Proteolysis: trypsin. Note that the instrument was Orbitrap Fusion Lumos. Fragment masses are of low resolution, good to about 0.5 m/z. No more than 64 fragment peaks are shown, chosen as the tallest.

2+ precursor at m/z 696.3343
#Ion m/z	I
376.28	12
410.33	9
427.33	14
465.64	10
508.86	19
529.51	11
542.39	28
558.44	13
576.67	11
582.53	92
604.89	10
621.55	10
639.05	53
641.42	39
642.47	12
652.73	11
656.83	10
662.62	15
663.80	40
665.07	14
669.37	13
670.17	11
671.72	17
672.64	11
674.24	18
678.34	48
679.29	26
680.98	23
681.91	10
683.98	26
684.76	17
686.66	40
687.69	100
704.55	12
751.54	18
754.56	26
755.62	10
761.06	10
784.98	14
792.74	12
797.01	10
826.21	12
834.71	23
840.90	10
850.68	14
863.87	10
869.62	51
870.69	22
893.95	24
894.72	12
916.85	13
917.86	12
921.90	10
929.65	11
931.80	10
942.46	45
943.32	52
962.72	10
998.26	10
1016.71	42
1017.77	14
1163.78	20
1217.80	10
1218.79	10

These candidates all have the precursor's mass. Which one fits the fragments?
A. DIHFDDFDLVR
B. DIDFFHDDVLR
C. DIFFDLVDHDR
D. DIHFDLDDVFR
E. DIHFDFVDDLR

Which one? C, DIFFDLVDHDR. b and y ions with a match: 4 for A, 5 for B, 14 for C, 4 for D and 4 for E.

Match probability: 99%
Peak identities: 376.28 [b3]; 410.33 [y3-NH3]; 427.33 [y3]; 508.86 [y8^2+]; 542.39 [y4]; 582.53 [y9^2+]; 639.05 [y10^2+]; 641.42 [y5]; 642.47 [y5 isotope]; 687.69 [precursor-H2O^2+]; 751.54 [b6]; 754.56 [y6]; 755.62 [y6 isotope]; 850.68 [b7]; 869.62 [y7]; 870.69 [y7 isotope]; 1016.71 [y8]; 1017.77 [y8 isotope]; 1163.78 [y9]; 1217.80 [b10]